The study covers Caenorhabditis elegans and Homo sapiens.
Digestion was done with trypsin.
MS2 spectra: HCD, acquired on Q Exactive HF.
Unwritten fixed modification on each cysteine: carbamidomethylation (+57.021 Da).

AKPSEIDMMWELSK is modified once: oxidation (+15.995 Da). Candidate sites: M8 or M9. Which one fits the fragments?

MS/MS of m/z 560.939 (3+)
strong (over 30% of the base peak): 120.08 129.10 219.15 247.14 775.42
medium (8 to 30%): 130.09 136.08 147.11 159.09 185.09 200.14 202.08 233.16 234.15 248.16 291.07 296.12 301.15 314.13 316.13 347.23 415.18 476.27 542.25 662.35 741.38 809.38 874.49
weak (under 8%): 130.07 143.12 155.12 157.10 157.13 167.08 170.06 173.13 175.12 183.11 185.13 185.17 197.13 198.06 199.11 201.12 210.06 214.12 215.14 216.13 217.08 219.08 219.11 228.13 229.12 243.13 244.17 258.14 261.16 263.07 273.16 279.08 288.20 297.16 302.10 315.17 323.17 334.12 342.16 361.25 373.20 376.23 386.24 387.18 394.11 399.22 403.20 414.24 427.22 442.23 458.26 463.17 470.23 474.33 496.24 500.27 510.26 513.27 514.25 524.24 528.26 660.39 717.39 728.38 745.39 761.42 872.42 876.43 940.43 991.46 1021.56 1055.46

The evidence from y6 at 809.38 and b8 at 872.42 fits M9 and not M8. The modified residue is M9: AKPSEIDMM(ox)WELSK.

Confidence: 0.99
Labelled peaks:
* 129.10 = y1-H2O
* 130.09 = y1-NH3
* 147.11 = y1
* 159.09 = W immonium
* 183.11 = b2-NH3
* 200.14 = b2
* 216.13 = y2-H2O
* 234.15 = y2
* 296.12 = int. PSE-H2O
* 314.13 = int. PSE
* 323.17 = y5-NH3 2+
* 347.23 = y3
* 394.11 = int. DMM(ox)
* 427.22 = int. PSEI
* 442.23 = int. KPSE
* 458.26 = y4-H2O
* 463.17 = int. M(ox)WE
* 476.27 = y4
* 496.24 = b5-NH3
* 513.27 = b5
* 542.25 = int. PSEID
* 662.35 = y5
* 741.38 = b7
* 745.39 = y6-CH4SO
* 809.38 = y6
* 872.42 = b8
* 876.43 = y7-CH4SO
* 940.43 = y7
* 991.46 = y8-CH4SO
* 1055.46 = y8